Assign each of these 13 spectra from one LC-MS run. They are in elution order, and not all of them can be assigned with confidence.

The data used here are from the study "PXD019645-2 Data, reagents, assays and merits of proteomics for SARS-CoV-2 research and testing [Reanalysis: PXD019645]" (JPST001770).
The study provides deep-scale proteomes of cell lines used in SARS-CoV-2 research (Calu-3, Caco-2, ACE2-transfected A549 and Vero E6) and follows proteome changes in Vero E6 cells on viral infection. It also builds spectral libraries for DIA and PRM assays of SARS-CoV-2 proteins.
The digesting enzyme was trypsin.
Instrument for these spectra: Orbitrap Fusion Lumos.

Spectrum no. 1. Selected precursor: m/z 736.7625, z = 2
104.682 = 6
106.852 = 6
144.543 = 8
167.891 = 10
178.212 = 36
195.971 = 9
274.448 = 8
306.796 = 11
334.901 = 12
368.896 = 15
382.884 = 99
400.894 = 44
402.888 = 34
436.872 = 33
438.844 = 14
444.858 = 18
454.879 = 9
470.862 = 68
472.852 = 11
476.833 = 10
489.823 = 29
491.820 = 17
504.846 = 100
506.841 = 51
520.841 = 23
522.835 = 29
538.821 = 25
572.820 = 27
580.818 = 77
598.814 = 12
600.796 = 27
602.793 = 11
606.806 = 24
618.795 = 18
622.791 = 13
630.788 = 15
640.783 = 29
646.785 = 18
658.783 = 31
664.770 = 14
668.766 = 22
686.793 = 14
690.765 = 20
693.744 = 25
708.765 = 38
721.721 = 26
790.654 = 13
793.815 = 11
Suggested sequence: no confident match

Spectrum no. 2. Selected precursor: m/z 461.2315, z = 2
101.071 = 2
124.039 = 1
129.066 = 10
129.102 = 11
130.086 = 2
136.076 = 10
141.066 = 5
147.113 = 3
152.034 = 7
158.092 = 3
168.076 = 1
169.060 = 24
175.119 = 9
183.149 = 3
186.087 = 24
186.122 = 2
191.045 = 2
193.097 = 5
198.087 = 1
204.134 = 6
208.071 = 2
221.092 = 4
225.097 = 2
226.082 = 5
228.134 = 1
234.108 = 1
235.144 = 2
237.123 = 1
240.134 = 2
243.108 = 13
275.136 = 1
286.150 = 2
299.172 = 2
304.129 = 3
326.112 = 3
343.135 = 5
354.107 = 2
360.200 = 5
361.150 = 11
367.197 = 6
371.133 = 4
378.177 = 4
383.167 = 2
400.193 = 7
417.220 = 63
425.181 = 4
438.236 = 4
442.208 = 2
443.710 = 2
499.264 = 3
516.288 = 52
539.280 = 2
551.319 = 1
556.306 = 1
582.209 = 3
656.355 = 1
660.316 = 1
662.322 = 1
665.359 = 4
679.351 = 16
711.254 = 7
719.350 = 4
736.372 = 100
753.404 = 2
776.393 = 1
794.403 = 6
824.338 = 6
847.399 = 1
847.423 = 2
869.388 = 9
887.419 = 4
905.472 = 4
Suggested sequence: GQGYVGGQR
Posterior probability: 95%
Modifications: none; Precursor error: +2.2 ppm; Cleavages seen: 6 of 8
Marked peaks:
- y1, 175.119
- y3, 360.200
- y4, 417.220
- y5, 516.288
- y6, 679.351
- y7, 736.372
- b2, 186.087
- b3, 243.108
- y2-NH3, 286.150
- y4-NH3, 400.193
- y5-NH3, 499.264
- y6-NH3, 662.322
- y7-NH3, 719.350
- y8-NH3, 847.399
- b2-H2O, 168.076
- b2-NH3, 169.060
- b3-H2O, 225.097
- b3-NH3, 226.082
- a2, 158.092
- internal GY-CO, 193.097
- internal GY, 221.092
- imm Q, 101.071
- imm Y, 136.076
Another precursor seems to contribute: KENLAYGK/2 at m/z 461.75, with y1 147.113, y2 204.134, y3 367.197, y4 438.236, y5 551.319, b5 556.306, y6 665.359, b7 776.393, y7 794.403

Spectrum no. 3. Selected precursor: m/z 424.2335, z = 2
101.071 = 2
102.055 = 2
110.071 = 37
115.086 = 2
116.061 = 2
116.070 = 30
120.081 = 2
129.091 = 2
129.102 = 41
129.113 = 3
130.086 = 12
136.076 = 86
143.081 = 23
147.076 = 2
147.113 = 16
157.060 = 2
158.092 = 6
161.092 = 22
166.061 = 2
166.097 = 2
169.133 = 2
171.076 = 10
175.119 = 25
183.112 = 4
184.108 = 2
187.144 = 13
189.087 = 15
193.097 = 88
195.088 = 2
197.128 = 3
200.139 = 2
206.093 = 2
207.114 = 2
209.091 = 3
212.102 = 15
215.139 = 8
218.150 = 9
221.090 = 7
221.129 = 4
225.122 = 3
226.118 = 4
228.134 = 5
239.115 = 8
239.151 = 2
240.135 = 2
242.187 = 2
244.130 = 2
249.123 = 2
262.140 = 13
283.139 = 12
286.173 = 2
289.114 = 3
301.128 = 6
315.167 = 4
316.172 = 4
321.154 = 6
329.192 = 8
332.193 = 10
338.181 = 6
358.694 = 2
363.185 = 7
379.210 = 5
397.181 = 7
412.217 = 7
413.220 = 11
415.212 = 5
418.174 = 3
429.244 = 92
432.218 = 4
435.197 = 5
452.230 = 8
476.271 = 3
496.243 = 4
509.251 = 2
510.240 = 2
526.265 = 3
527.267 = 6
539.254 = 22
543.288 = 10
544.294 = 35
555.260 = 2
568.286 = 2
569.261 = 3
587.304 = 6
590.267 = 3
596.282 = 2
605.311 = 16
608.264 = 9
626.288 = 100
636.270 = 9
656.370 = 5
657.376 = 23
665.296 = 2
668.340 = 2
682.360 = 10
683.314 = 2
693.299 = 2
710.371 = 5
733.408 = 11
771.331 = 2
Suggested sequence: no peptide assigned

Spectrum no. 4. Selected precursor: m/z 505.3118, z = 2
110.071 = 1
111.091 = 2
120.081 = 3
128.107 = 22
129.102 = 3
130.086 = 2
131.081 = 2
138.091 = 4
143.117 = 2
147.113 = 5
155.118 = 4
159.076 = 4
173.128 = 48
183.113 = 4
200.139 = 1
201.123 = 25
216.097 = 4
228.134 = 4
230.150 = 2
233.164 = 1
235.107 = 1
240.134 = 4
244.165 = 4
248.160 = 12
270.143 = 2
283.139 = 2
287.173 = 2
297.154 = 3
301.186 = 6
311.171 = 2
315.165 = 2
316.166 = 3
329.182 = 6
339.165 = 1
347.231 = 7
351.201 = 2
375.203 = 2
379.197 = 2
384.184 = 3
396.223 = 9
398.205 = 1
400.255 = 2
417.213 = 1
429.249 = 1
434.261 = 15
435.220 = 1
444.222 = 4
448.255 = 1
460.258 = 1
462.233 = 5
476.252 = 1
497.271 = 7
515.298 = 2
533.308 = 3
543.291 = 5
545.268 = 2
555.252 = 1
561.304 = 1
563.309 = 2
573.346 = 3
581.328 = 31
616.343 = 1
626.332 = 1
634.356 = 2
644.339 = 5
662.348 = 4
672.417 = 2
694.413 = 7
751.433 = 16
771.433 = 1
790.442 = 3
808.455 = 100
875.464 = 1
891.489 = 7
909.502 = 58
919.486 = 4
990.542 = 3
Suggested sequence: no reliable match

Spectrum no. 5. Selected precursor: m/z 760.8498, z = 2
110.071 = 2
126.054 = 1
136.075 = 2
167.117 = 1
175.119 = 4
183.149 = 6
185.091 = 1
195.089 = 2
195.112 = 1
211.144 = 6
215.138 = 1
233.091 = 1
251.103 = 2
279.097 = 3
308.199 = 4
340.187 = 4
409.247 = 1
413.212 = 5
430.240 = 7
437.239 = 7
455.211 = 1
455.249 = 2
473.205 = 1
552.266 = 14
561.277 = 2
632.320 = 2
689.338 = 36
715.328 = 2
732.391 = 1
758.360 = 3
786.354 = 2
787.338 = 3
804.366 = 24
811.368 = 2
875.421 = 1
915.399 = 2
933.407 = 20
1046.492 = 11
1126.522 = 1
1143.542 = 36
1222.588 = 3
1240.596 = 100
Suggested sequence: none found

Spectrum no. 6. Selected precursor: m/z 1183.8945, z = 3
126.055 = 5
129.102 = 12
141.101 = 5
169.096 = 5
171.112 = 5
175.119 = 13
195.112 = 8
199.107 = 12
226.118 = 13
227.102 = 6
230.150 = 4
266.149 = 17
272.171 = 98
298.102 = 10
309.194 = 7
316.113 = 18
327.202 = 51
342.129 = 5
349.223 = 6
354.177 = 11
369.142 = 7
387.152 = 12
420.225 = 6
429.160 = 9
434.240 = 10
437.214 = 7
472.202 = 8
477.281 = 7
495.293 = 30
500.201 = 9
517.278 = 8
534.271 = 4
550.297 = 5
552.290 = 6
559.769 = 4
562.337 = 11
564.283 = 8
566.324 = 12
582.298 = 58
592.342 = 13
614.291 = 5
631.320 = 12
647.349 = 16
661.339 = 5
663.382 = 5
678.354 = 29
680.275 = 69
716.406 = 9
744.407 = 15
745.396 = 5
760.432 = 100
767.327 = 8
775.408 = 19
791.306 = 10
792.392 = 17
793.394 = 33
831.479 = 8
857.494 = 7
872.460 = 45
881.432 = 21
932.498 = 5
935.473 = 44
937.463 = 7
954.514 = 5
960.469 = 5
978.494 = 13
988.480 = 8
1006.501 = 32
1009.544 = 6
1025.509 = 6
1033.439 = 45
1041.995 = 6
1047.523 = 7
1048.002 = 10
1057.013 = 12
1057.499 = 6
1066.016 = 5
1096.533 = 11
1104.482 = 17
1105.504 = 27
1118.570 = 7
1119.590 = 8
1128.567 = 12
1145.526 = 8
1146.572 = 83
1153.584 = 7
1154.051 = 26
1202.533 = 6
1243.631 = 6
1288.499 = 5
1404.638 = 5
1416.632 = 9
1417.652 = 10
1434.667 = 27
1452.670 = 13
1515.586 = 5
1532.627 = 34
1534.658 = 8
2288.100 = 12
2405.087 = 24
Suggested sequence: no peptide assigned

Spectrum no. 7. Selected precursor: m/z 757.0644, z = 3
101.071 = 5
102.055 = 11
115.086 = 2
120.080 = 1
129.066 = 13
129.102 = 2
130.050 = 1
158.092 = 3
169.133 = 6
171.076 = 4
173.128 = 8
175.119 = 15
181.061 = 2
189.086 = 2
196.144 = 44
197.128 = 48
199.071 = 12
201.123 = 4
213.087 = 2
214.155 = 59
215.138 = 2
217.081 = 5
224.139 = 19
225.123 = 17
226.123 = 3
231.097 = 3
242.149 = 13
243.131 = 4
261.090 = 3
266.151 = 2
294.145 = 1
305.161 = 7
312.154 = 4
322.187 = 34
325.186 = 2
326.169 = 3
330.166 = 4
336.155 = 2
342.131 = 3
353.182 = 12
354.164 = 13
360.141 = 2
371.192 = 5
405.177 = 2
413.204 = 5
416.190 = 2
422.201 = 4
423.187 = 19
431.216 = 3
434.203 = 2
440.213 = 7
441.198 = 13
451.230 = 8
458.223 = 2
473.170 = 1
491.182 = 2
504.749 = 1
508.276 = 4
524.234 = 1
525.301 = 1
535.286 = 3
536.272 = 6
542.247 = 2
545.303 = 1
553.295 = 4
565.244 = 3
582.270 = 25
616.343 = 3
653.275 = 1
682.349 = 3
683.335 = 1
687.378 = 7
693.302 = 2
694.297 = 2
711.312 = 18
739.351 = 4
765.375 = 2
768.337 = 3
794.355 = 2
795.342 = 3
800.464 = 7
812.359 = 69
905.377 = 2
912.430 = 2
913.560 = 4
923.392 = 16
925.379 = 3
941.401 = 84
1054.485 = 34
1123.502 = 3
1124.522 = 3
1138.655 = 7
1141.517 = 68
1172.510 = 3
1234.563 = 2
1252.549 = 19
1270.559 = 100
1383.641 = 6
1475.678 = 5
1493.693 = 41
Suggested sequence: no peptide assigned

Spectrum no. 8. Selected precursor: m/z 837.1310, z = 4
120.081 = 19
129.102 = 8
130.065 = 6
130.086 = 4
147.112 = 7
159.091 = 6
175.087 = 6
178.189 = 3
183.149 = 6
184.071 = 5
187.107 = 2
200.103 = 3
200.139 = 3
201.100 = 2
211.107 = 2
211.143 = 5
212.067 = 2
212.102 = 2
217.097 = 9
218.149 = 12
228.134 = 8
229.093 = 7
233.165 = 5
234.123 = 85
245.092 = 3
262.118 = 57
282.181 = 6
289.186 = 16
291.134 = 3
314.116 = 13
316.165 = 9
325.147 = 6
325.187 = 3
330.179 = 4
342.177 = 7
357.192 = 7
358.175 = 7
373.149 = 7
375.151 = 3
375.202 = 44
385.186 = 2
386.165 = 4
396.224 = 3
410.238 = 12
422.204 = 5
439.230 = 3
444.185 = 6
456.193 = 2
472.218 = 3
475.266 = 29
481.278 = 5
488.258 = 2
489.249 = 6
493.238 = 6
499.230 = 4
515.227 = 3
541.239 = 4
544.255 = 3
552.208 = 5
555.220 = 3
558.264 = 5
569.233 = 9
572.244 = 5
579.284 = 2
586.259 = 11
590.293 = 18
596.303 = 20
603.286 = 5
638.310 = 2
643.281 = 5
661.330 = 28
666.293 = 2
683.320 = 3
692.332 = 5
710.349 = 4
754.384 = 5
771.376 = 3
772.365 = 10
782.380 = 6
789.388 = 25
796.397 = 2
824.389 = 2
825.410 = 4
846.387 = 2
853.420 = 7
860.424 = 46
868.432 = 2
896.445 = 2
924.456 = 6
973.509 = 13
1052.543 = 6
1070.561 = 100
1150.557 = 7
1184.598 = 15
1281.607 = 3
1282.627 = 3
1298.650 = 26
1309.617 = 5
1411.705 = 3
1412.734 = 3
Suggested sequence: no peptide assigned

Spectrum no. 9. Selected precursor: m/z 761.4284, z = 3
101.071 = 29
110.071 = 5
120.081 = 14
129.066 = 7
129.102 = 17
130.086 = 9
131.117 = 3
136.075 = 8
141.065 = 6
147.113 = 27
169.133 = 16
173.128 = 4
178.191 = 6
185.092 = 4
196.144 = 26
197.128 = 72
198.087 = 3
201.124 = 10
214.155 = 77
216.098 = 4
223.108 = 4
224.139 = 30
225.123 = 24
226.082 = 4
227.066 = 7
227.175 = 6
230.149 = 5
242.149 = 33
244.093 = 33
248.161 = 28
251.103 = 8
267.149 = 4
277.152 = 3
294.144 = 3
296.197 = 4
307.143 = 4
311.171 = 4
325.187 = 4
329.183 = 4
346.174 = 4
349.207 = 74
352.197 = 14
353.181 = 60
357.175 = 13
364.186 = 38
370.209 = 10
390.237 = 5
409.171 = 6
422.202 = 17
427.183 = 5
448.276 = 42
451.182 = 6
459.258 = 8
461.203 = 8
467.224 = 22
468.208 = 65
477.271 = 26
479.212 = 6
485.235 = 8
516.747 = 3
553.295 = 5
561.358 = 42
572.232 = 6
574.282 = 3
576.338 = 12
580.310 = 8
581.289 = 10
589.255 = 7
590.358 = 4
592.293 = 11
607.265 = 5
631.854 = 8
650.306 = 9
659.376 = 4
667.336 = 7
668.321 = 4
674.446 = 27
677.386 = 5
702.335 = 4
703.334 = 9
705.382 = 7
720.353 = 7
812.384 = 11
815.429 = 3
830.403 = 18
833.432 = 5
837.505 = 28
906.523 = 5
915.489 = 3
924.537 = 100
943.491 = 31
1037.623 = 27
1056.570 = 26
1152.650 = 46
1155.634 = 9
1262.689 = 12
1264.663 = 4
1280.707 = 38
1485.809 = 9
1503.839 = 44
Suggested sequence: not identified

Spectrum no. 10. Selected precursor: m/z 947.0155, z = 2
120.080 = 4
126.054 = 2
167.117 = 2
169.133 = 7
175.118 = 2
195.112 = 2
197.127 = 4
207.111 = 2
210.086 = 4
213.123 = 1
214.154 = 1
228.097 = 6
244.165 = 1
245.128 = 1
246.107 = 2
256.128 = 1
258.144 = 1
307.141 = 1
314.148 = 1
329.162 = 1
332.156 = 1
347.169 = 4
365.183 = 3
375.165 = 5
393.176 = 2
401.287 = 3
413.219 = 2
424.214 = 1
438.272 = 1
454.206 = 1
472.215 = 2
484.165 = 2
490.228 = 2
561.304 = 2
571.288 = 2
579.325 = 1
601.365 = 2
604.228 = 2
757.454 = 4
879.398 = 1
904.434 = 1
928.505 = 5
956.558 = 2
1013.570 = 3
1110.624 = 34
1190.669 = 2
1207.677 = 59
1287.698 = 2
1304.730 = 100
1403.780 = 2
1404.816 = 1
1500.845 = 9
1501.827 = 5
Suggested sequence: unidentified

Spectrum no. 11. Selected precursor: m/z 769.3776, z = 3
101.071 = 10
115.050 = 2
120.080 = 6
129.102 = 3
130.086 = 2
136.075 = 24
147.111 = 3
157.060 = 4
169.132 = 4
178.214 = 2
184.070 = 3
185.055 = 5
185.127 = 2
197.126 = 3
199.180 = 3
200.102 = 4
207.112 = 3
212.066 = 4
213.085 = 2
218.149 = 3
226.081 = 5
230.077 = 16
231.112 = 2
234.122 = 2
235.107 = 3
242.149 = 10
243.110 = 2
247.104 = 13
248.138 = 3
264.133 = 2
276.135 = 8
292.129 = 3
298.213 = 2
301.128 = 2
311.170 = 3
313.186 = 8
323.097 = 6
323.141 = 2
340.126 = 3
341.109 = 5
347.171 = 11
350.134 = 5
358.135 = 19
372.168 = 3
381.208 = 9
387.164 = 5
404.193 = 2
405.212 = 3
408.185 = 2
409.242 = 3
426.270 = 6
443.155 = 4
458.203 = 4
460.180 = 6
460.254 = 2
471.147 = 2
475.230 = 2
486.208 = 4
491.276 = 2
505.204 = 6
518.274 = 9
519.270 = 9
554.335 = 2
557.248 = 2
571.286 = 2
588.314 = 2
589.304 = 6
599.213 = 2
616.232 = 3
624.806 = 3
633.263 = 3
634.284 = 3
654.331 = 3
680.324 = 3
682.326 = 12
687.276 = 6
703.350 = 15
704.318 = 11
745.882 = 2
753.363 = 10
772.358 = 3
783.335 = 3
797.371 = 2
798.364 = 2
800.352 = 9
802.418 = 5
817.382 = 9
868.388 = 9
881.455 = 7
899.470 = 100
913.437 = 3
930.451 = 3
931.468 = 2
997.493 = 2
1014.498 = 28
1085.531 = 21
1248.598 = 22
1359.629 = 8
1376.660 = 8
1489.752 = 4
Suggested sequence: unassigned

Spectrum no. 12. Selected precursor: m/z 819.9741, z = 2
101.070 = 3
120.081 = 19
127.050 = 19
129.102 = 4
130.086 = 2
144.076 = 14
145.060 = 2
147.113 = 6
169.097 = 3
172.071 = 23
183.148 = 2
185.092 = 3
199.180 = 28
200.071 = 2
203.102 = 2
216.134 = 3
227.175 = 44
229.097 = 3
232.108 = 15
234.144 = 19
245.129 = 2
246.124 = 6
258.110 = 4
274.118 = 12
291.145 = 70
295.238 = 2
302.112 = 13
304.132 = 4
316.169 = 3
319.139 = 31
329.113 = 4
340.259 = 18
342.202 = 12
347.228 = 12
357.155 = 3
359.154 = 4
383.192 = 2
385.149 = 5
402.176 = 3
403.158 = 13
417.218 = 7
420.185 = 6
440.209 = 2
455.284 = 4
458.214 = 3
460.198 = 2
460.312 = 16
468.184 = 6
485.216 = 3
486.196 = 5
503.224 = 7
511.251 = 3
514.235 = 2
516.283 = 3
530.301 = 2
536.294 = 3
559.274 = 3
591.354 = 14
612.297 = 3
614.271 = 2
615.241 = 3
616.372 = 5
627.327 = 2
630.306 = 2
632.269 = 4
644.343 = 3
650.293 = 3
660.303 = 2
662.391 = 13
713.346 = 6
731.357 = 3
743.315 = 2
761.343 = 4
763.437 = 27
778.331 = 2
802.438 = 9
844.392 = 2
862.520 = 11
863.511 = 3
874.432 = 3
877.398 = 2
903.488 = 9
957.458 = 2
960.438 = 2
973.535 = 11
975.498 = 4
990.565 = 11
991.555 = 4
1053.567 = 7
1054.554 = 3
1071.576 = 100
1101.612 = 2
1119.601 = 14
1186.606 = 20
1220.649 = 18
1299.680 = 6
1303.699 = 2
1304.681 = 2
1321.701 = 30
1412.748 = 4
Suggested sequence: LLLLDPATGELQLSR
Posterior probability: 95%
Modifications: none; Precursor error: -1.0 ppm; Cleavages seen: 8 of 14
Marked peaks:
- y5, 616.372
- y7, 802.438
- y8, 903.488
- y10, 1071.576
- y10^2, 536.294
- y11, 1186.606
- y12, 1299.680
- y14^2, 763.437
- b2, 227.175
- b3, 340.259
- y10-H2O, 1053.567
- y10-NH3, 1054.554
- a2, 199.180
- internal LLD, 342.202
- internal ATGE, 359.154
- internal LLLD, 455.284
- imm Q, 101.070

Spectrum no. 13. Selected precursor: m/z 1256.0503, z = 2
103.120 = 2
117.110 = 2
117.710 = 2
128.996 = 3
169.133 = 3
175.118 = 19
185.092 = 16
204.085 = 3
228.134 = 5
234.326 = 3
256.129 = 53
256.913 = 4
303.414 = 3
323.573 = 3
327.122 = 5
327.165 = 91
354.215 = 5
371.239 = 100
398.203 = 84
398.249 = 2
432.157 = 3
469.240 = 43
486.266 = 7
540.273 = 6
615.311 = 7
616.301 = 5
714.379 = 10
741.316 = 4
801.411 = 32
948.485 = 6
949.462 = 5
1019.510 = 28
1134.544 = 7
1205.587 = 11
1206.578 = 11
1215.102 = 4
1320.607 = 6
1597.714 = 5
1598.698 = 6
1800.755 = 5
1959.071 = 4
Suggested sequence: unknown